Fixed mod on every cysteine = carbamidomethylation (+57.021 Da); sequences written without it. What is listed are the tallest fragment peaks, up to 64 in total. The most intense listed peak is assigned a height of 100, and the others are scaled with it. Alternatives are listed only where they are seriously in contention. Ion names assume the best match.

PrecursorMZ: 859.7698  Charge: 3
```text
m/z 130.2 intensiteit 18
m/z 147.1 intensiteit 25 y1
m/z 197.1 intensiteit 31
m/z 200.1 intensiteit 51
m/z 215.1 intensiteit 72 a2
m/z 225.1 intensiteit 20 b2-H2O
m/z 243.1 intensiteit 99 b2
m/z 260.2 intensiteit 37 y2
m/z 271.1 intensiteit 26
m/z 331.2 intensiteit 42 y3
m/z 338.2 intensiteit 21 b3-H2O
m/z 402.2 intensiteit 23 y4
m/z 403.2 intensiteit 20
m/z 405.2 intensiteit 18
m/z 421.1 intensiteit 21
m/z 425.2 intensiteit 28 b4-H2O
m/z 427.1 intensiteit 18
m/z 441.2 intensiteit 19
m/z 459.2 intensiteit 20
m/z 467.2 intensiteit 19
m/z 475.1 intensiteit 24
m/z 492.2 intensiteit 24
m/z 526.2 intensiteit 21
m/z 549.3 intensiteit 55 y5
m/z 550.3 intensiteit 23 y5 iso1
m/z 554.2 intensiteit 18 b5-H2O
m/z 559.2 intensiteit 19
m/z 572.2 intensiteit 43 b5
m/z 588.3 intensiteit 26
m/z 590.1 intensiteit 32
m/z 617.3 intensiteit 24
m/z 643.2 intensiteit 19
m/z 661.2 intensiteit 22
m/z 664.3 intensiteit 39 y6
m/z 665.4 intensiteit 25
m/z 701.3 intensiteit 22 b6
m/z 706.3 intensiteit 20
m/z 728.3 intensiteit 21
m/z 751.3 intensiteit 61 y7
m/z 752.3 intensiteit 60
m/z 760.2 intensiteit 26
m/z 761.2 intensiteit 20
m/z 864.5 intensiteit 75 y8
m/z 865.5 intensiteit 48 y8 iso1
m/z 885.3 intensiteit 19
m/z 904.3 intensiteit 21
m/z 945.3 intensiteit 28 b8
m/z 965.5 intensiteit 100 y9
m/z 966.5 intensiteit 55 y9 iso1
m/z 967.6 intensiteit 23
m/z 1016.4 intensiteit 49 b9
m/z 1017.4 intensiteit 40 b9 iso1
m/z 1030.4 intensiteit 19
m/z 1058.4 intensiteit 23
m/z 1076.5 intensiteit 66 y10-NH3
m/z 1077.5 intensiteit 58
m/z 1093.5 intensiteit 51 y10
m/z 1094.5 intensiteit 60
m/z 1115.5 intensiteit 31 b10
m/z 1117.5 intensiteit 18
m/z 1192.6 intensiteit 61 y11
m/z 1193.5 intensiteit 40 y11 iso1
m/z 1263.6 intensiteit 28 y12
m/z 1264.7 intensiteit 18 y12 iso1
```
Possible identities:
1. EIISEEEDAVAQAVQTLSDFAALK | 0.99
Modifications: none
Chemical formula: C112H181N27O42
Error: +0.7 ppm
Share of listed intensity explained: 60%
Bond coverage: 18 of 23
Protein match: Uncharacterized protein (Tery_0655, Q118I0)
Position in protein: 66-89
Precursor neutral mass: 2576.288 Da
Stretches of unproven order: E1-I2, I3-E5, E7-D8, A11-Q12

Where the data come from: Organism of origin: Trichodesmium erythraeum IMS101. Sample details: strain: IMS101. Proteolysis: trypsin. Acquired on Orbitrap Fusion. Low-resolution MS/MS; allow 0.5 m/z on fragment masses.